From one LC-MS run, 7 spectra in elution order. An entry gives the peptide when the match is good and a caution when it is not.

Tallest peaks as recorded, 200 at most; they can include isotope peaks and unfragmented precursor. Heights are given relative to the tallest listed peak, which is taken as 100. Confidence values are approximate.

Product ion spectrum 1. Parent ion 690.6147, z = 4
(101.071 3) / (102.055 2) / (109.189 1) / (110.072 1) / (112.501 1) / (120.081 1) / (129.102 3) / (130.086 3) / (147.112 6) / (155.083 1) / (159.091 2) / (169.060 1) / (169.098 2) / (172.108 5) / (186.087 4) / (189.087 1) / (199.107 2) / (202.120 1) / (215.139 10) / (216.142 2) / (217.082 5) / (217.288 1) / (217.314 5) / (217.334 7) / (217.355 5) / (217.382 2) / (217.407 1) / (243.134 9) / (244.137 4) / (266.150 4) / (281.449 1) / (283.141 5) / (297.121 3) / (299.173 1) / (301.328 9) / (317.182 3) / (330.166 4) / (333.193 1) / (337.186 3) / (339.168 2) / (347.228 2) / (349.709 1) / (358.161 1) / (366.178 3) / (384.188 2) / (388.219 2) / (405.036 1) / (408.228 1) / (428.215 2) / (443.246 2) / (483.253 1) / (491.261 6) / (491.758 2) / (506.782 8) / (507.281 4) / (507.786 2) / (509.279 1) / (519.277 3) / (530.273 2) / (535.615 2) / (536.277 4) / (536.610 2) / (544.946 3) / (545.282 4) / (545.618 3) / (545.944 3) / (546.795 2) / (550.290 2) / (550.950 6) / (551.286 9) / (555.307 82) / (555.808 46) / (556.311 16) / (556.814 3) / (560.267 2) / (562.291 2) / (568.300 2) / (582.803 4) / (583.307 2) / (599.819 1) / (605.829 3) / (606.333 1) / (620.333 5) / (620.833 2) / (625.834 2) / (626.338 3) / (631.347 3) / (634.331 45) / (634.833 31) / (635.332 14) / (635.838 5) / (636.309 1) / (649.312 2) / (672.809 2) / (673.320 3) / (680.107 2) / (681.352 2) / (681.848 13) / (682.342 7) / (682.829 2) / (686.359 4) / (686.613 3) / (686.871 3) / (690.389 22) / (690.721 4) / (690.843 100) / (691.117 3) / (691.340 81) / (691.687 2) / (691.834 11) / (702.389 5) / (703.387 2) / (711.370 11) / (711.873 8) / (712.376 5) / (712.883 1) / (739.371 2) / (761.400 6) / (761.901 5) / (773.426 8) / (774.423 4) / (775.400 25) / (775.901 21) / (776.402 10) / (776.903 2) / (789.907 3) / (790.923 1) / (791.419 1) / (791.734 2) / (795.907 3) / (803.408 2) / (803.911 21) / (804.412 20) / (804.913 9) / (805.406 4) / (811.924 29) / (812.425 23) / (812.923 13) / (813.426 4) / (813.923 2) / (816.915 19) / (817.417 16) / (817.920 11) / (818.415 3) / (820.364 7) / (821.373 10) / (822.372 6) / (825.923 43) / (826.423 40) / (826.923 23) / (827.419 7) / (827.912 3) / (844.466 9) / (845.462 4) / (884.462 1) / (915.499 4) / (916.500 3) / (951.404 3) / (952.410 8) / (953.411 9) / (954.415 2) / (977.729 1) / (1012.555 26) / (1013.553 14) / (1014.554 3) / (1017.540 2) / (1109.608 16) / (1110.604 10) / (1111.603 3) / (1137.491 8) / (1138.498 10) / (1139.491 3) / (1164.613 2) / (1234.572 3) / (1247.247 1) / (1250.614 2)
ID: SRMVARPTEAPAPGQTPPAAAASRPGSK
Conf.: 99%
Share of listed intensity explained: 51% | Source protein: Rap guanine nucleotide exchange factor 2 (Rapgef2, Q8CHG7)
Ion assignments:
ion	m/z
y1 +K	147.112
y4 +PGS	388.219
y6 +SR	631.347
y7 +A	702.389
y8 +A	773.426
y9 +A	844.466
y10 +A	915.499
y11 +P	1012.555
y11²⁺	506.782
y12 +P	1109.608
y12²⁺	555.307
y13²⁺ +T	605.829
b5	545.282
b10²⁺	550.290
b12²⁺ +PA	634.331
b14²⁺ +PG	711.370
b15²⁺ +Q	775.400
b16²⁺ +T	825.923
b16³⁺	550.950
b23³⁺	739.371
b24³⁺ +R	791.419
y1-H2O	129.102
y1-NH3	130.086
y12-NH3²⁺	546.795
b12-NH3	1250.614
b16-H2O²⁺	816.915
precursor-NH3⁴⁺	686.359
int PG	155.083
int AP	169.098
int GQ	186.087
int PT	199.107
int PAP	266.150
int PGQ	283.141
int APAP	337.186
int PGQT	384.188
immonium Q	101.071
immonium E	102.055
y11²⁺ iso1	507.281
y11²⁺ iso2	507.786
b16³⁺ iso1	551.286
y12²⁺ iso1	555.808
y12²⁺ iso2	556.311
y12²⁺ iso3	556.814
y13²⁺ iso1	606.333
b12²⁺ iso1	634.833
b12²⁺ iso2	635.332
b12²⁺ iso3	635.838
precursor-NH3⁴⁺ iso1	686.613
y7 iso1	703.387
b14²⁺ iso1	711.873
b14²⁺ iso2	712.376
b14²⁺ iso3	712.883
y8 iso1	774.423
b15²⁺ iso1	775.901
b15²⁺ iso2	776.402
b15²⁺ iso3	776.903
b16-H2O²⁺ iso1	817.417
b16-H2O²⁺ iso2	817.920
b16-H2O²⁺ iso3	818.415
b16²⁺ iso1	826.423
b16²⁺ iso2	826.923
b16²⁺ iso3	827.419
y10 iso1	916.500
y11 iso1	1013.553
y11 iso2	1014.554
y12 iso1	1110.604
y12 iso2	1111.603

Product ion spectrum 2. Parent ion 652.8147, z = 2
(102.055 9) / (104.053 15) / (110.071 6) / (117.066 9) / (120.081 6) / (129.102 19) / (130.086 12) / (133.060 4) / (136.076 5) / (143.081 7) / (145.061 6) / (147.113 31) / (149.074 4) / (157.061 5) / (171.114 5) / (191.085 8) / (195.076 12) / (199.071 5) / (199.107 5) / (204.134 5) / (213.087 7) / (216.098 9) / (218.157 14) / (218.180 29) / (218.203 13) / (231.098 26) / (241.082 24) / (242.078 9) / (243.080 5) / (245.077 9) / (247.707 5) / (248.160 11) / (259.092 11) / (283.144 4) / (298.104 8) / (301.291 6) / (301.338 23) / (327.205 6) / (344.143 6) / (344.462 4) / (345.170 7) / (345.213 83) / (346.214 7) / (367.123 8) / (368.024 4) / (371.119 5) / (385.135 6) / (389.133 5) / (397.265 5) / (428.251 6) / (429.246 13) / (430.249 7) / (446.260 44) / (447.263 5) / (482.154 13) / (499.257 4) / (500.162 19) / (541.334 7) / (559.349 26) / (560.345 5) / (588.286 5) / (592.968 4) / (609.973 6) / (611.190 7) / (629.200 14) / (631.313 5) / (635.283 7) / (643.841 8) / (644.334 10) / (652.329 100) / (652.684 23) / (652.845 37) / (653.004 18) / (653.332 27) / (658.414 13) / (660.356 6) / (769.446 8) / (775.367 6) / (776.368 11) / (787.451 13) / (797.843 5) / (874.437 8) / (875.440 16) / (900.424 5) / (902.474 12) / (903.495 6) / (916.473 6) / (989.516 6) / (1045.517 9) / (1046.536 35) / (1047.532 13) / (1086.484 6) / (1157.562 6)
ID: EEGSDEVLTPTK
Conf.: 99%
Share of listed intensity explained: 46% | Source protein: NHS-like protein 1 (Nhsl1, Q8CAF4)
Ion assignments:
ion	m/z
y1 +K	147.113
y2 +T	248.160
y3 +P	345.213
y4 +T	446.260
y5 +L	559.349
y6 +V	658.414
y7 +E	787.451
y8 +D	902.474
y9 +S	989.516
y10 +G	1046.536
b2 +EE	259.092
y1-H2O	129.102
y1-NH3	130.086
y3-H2O	327.205
y4-H2O	428.251
y5-H2O	541.334
y7-H2O	769.446
y11-H2O	1157.562
b2-H2O	241.082
b3-H2O	298.104
b4-H2O	385.135
b5-H2O	500.162
b6-H2O	629.200
a1	102.055
a2	231.098
int GS-CO	117.066
int GS	145.061
int TP-CO	171.114
int TP	199.107
int DE	245.077
int DEV	344.143
int EGSD	389.133
y3 iso1	346.214
y4 iso1	447.263
y10 iso1	1047.532

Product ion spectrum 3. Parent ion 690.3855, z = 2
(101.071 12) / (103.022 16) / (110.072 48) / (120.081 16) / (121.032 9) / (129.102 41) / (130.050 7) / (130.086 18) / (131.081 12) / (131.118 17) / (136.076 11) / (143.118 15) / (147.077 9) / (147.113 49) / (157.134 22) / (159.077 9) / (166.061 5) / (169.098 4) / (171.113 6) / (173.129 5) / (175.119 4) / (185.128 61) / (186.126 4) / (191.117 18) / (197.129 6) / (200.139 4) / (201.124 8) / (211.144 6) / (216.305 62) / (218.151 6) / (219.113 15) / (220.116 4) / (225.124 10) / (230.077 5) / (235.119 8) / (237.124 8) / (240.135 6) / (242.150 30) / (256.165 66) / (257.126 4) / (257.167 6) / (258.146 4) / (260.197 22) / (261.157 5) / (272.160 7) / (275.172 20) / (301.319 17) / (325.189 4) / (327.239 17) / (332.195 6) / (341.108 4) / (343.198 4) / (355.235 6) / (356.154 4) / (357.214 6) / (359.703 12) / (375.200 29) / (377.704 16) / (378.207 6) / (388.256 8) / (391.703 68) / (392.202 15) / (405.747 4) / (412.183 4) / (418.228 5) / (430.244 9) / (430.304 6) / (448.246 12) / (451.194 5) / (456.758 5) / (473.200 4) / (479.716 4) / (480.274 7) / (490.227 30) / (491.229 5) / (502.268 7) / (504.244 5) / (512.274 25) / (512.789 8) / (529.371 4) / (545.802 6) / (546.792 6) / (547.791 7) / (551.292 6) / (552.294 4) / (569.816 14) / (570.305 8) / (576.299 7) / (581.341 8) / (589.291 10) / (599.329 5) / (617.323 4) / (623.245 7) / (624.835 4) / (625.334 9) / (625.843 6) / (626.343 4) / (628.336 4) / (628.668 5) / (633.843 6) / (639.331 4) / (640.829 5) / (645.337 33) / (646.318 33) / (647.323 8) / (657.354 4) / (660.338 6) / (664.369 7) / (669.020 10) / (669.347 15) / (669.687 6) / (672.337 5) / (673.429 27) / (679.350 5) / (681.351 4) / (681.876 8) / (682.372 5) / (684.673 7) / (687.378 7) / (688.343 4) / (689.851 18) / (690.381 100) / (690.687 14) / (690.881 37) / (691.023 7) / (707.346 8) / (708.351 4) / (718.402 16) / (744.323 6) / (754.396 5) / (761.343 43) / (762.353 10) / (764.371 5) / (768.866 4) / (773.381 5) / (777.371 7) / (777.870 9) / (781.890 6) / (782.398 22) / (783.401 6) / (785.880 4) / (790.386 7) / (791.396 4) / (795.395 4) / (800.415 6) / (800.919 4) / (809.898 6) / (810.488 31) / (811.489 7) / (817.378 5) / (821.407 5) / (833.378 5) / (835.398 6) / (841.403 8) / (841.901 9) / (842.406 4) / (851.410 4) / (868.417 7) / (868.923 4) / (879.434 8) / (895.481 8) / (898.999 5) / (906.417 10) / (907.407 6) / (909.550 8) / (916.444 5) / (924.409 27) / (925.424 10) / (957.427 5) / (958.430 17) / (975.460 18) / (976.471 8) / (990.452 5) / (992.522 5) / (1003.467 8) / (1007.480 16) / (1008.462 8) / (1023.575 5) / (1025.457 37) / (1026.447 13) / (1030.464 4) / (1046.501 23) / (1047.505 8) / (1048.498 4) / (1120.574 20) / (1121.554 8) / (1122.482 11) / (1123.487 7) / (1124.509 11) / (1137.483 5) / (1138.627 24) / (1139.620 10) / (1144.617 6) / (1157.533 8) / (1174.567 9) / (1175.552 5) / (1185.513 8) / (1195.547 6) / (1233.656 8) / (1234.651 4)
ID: LQNN[Deamidated]VHGSVGIIK
Conf.: 65%
Not ruled out: LQN[Deamidated]NVHGSVGIIK (30%)
Same sequence; the site is what is uncertain.
Source protein: Neurobeachin (Nbea, Q9EPN1)
Ion assignments (best match):
ion	m/z
y1 +K	147.113
y2 +I	260.197
y4 +GI	430.304
y5 +V	529.371
y7 +GS	673.429
y8 +H	810.488
y8²⁺	405.747
y9 +V	909.550
y10²⁺ +N[Deamidated]	512.789
y11 +N	1138.627
y11²⁺	569.816
y12²⁺ +Q	633.843
b2 +LQ	242.150
b6	707.346
b7 +G	764.371
b8 +S	851.410
b10 +VG	1007.480
b10²⁺	504.244
b11 +I	1120.574
b12 +I	1233.656
y1-H2O	129.102
y1-NH3	130.086
y12-H2O²⁺	624.835
y12-NH3²⁺	625.334
b2-NH3	225.124
b10-NH3	990.452
a6	679.350
precursor-NH3²⁺	681.876
precursor²⁺	690.381
int SVGI	357.214
immonium Q	101.071
immonium H	110.072
precursor-NH3²⁺ iso1	682.372
precursor²⁺ iso1	690.881
b6 iso1	708.351
y8 iso1	811.489
b12 iso1	1234.651

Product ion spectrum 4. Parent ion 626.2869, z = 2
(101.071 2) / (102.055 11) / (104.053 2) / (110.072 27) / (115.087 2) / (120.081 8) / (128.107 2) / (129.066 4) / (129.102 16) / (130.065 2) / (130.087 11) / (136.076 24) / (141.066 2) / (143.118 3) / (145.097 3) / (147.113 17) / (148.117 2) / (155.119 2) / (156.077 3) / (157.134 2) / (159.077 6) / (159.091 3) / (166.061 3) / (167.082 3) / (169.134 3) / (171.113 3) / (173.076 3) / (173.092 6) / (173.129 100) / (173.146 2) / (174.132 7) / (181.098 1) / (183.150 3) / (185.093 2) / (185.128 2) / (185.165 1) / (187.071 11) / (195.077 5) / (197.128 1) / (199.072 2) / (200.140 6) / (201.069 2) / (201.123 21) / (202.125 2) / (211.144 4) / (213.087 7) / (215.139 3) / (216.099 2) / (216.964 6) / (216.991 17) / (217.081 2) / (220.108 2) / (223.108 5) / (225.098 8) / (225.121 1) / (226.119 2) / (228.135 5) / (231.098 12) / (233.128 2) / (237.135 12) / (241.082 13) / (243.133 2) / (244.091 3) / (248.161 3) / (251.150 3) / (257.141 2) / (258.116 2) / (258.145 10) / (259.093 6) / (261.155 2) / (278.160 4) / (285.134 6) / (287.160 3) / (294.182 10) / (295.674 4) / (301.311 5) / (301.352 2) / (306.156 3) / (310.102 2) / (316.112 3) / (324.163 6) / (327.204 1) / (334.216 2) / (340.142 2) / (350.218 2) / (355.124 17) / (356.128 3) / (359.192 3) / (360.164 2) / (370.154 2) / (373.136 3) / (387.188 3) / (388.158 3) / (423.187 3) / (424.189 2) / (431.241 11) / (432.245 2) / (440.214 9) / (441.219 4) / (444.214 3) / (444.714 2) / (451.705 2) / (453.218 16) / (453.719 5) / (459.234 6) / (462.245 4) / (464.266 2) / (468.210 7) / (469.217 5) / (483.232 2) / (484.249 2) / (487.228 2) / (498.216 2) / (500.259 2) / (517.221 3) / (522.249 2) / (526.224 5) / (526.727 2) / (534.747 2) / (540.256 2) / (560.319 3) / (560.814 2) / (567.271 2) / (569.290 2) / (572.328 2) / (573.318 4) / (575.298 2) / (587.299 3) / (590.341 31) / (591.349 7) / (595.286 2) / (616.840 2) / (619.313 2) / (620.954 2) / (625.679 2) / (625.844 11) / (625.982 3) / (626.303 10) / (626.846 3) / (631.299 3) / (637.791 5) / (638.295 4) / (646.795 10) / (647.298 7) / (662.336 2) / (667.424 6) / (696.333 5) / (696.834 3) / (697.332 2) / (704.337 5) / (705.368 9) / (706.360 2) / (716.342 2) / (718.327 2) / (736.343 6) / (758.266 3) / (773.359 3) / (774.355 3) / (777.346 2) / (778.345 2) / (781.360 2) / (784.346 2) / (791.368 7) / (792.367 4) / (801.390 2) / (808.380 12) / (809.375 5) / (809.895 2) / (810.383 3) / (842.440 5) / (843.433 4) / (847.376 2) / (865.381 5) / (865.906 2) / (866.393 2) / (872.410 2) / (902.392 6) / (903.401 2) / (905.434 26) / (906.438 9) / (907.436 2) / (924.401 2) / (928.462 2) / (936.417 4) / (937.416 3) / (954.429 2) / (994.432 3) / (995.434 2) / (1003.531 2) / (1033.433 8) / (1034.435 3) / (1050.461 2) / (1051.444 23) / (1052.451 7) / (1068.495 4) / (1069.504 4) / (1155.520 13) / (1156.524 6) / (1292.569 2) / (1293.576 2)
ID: SLGEESW[Dioxidation]HFK
Conf.: 90%
Share of listed intensity explained: 33% | Source protein: Neural cell adhesion molecule 1 (Ncam1, P13595)
Ion assignments:
ion	m/z
y1 +K	147.113
y2 +F	294.182
y3 +H	431.241
y5 +SW[Dioxidation]	736.343
y6 +E	865.381
y7 +E	994.432
y8 +G	1051.444
y8²⁺	526.224
b2 +SL	201.123
b3 +G	258.145
b4 +E	387.188
y1-H2O	129.102
y1-NH3	130.087
y4-H2O	631.299
y5-H2O	718.327
y5-NH3²⁺	360.164
y6-H2O	847.376
y8-H2O	1033.433
y8-H2O²⁺	517.221
b5-H2O	498.216
a2	173.129
a4	359.192
int GEE	316.112
immonium E	102.055
immonium H	110.072
immonium F	120.081
immonium W	159.091
y1 iso1	148.117
a2 iso1	174.132
b2 iso1	202.125
y3 iso1	432.245
y8²⁺ iso1	526.727
y7 iso1	995.434
y8-H2O iso1	1034.435
y8 iso1	1052.451

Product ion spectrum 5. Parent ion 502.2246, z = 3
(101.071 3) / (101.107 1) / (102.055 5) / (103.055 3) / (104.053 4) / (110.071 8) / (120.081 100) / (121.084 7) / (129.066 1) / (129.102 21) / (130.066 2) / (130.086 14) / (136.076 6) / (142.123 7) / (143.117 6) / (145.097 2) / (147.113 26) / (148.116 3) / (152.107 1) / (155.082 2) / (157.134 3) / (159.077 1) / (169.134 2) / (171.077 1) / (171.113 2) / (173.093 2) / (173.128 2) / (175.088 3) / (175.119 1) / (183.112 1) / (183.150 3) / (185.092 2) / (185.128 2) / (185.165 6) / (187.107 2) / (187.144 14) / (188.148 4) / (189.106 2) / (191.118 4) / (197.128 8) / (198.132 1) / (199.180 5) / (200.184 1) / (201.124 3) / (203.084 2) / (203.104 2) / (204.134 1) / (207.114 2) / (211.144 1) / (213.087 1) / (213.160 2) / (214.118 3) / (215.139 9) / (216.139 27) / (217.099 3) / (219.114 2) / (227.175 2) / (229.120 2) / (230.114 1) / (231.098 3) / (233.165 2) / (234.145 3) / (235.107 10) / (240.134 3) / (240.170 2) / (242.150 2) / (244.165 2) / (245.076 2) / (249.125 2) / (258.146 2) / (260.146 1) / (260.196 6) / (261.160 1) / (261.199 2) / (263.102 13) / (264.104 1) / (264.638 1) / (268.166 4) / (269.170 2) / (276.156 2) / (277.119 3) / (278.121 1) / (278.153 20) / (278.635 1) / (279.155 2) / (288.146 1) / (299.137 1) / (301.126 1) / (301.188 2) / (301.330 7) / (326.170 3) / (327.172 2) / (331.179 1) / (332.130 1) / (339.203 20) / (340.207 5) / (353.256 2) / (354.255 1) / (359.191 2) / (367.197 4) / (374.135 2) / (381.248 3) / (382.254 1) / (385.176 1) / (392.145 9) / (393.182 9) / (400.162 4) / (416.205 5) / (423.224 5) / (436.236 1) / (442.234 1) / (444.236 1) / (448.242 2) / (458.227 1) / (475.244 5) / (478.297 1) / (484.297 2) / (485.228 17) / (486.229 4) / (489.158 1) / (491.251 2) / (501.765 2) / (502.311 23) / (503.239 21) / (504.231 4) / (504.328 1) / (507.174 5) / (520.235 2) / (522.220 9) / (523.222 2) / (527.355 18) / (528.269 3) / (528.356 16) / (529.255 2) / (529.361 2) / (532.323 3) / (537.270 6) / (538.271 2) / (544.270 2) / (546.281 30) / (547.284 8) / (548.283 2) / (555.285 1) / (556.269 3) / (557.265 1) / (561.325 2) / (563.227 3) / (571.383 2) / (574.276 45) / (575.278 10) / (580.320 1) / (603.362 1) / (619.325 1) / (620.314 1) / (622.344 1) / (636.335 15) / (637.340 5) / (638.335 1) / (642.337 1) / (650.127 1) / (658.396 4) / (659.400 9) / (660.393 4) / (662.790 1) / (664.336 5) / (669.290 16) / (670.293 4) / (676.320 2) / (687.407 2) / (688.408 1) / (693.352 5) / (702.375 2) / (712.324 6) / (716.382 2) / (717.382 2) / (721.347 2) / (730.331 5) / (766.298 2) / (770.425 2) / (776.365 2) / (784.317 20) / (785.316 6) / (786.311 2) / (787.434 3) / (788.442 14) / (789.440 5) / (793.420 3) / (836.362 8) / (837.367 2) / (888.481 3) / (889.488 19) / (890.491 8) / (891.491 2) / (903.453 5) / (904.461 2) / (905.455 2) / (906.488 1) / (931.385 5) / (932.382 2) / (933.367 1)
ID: RMAGSAFDFEN[Deamidated]MK
Conf.: 99%
Share of listed intensity explained: 41% | Source protein: Rab GDP dissociation inhibitor alpha (Gdi1, P50396)
Ion assignments:
ion	m/z
y1 +K	147.113
y2 +M	278.153
y3 +N[Deamidated]	393.182
y4 +E	522.220
y5 +F	669.290
y6 +D	784.317
y7 +F	931.385
b2 +RM	288.146
b4 +AG	416.205
b6 +SA	574.276
b7 +F	721.347
y1-H2O	129.102
y1-NH3	130.086
b5-H2O	485.228
b6-H2O	556.269
b6-H2O²⁺	278.635
a6	546.281
a7	693.352
int DFE-H2O	374.135
int DFE	392.145
int DFEN[Deamidated]	507.174
immonium K	101.107
immonium E	102.055
immonium M	104.053
immonium F	120.081
immonium F iso1	121.084
y1 iso1	148.116
y2 iso1	279.155
b5-H2O iso1	486.229
y4 iso1	523.222
a6 iso1	547.284
a6 iso2	548.283
b6 iso1	575.278
y5 iso1	670.293
y6 iso1	785.316
y7 iso1	932.382

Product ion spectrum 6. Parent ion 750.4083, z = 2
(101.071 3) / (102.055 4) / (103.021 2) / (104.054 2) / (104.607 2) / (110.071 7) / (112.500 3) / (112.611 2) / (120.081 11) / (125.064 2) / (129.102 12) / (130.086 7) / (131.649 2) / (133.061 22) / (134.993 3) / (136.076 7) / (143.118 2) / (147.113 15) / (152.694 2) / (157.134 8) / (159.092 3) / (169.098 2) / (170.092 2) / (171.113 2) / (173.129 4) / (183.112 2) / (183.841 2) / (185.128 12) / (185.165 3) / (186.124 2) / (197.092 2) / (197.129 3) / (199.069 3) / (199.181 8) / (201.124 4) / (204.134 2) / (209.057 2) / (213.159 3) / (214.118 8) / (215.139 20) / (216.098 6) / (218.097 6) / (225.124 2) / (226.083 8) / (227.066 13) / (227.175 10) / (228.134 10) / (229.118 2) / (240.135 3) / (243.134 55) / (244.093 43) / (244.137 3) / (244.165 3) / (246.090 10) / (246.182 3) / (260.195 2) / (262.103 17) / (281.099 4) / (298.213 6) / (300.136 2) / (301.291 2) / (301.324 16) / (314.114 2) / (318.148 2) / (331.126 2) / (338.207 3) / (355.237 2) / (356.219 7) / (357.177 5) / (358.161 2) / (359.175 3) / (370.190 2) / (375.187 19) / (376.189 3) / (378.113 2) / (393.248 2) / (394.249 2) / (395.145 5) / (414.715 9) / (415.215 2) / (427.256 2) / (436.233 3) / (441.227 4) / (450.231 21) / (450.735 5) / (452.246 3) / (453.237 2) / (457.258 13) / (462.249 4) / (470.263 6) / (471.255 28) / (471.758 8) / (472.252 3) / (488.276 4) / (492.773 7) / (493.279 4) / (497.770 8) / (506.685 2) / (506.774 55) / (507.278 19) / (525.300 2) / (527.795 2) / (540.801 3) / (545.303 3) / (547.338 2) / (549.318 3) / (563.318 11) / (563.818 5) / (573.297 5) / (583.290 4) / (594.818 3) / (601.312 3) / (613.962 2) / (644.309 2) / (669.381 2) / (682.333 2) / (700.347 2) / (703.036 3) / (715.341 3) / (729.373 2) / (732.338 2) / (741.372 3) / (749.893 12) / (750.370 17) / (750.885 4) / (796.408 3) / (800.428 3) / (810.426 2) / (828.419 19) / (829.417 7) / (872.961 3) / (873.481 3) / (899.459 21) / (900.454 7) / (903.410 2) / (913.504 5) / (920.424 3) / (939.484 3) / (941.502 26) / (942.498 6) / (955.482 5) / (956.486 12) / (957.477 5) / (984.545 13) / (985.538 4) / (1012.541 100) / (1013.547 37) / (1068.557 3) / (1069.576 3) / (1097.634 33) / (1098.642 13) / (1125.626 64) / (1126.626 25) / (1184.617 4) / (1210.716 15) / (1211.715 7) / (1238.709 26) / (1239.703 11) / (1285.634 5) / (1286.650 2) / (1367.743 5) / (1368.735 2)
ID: ISDRTPSALAILEN
Conf.: 99%
Share of listed intensity explained: 65% | Source protein: Fructose-bisphosphate aldolase C (Aldoc, P05063)
Ion assignments:
ion	m/z
y1 +N	133.061
y2 +E	262.103
y3 +L	375.187
y4 +I	488.276
b2 +IS	201.124
b4 +DR	472.252
b5 +T	573.297
b8 +PSA	828.419
b8²⁺	414.715
b9 +L	941.502
b9²⁺	471.255
b10 +A	1012.541
b10²⁺	506.774
b11 +I	1125.626
b11²⁺	563.318
b12 +L	1238.709
b13 +E	1367.743
y2-H2O	244.093
y3-H2O	357.177
y3-NH3	358.161
y4-H2O	470.263
b2-H2O	183.112
b7-H2O²⁺	370.190
b9-H2O²⁺	462.249
b10-H2O²⁺	497.770
a2	173.129
a5	545.303
a8	800.428
a9	913.504
a10	984.545
a11	1097.634
a12	1210.716
int AL-CO	157.134
int AL	185.128
int IL-CO	199.181
int LE-CO	215.139
int LE-H2O	225.124
int IL	227.175
int LE	243.134
int LAI	298.213
int ILE-H2O	338.207
int ILE	356.219
int AILE	427.256
immonium E	102.055
int LE iso1	244.137
y3 iso1	376.189
b8²⁺ iso1	415.215
b9²⁺ iso1	471.758
b10²⁺ iso1	507.278
b11²⁺ iso1	563.818
b8 iso1	829.417
b9 iso1	942.498
b10 iso1	1013.547
a11 iso1	1098.642
b11 iso1	1126.626
a12 iso1	1211.715
b12 iso1	1239.703
b13 iso1	1368.735

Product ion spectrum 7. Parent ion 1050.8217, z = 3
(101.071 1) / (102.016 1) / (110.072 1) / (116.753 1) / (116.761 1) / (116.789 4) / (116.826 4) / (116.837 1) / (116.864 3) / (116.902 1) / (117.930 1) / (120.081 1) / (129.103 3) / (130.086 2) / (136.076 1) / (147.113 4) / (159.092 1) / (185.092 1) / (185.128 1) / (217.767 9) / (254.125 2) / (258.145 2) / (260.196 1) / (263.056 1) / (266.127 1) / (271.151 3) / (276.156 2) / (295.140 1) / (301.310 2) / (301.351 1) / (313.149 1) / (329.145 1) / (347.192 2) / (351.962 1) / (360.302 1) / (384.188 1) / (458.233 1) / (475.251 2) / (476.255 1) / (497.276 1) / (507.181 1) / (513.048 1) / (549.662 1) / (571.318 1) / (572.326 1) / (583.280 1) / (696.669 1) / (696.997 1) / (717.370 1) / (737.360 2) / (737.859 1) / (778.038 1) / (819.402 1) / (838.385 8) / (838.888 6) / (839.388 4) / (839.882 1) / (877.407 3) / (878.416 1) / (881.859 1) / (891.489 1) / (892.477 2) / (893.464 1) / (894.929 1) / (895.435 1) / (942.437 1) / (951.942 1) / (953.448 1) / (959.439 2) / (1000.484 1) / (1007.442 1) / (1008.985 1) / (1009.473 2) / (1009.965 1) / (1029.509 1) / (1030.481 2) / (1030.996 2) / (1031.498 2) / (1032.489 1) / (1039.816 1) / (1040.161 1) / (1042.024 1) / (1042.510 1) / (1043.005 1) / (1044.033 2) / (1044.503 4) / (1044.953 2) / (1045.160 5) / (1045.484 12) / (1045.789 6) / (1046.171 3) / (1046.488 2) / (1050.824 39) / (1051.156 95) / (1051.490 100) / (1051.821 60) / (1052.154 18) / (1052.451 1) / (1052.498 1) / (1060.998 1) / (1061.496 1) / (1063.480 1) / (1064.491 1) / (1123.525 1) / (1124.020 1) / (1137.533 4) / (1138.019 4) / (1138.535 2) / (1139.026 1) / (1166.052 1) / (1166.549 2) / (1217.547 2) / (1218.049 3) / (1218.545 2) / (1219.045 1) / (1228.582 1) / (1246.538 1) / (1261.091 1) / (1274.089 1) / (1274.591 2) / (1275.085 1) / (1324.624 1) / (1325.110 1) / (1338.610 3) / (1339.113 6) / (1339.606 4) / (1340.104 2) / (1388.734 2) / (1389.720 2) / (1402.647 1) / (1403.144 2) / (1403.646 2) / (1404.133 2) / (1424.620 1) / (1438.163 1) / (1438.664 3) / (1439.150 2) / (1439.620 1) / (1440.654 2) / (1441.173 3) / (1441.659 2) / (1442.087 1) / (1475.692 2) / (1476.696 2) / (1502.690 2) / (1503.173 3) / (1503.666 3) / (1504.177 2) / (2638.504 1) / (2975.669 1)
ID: NRPAFMPSEGRMVSDINNAWGCLEQAEK
Conf.: 99%
Share of listed intensity explained: 75% | Source protein: Alpha-actinin-1 (Actn1, Q7TPR4)
Ion assignments:
ion	m/z
y1 +K	147.113
y2 +E	276.156
y3 +A	347.192
y4 +Q	475.251
y6 +LE	717.370
y8 +GC	877.407
y9 +W	1063.480
y13	1475.692
y19²⁺	1060.998
y26²⁺	1440.654
b2 +NR	271.151
b9	1030.481
b13²⁺	737.360
b15²⁺ +SD	838.385
b16²⁺ +I	894.929
b17²⁺ +N	951.942
b18²⁺ +N	1008.985
b19²⁺ +A	1044.503
b20²⁺ +W	1137.533
b21²⁺ +G	1166.052
b22²⁺ +C	1217.547
b23²⁺ +L	1274.089
b24²⁺ +E	1338.610
b25²⁺ +Q	1402.647
b26²⁺ +A	1438.163
b27²⁺ +E	1502.690
y1-H2O	129.103
y1-NH3	130.086
y2-H2O	258.145
y4-NH3	458.233
y9-H2O	1045.484
b2-NH3	254.125
precursor-NH3³⁺	1045.160
precursor³⁺	1050.824
int PS	185.092
int EQA	329.145
immonium Q	101.071
immonium F	120.081
immonium W	159.092
y4 iso1	476.255
b13²⁺ iso1	737.859
b15²⁺ iso1	838.888
b15²⁺ iso2	839.388
y8 iso1	878.416
b16²⁺ iso1	895.435
y9-H2O iso1	1046.488
precursor³⁺ iso1	1051.156
precursor³⁺ iso2	1051.490
precursor³⁺ iso3	1051.821
y19²⁺ iso1	1061.496
y9 iso1	1064.491
b21²⁺ iso1	1166.549
b22²⁺ iso1	1218.049
b22²⁺ iso2	1218.545
b22²⁺ iso3	1219.045
b23²⁺ iso1	1274.591
b23²⁺ iso2	1275.085
b24²⁺ iso1	1339.113
b24²⁺ iso2	1339.606
b24²⁺ iso3	1340.104
b25²⁺ iso1	1403.144
b25²⁺ iso2	1403.646
b26²⁺ iso1	1438.664
y13 iso1	1476.696

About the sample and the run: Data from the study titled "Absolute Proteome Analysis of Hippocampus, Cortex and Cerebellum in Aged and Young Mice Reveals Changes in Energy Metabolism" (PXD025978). The analysed material came from Mus musculus. The sample: strain: C57BL/10J; extract: SDS lysate, MED FASP LysC and trypsin digest. The sample was digested using trypsin. Spectra were recorded on Q Exactive HF using HCD fragmentation.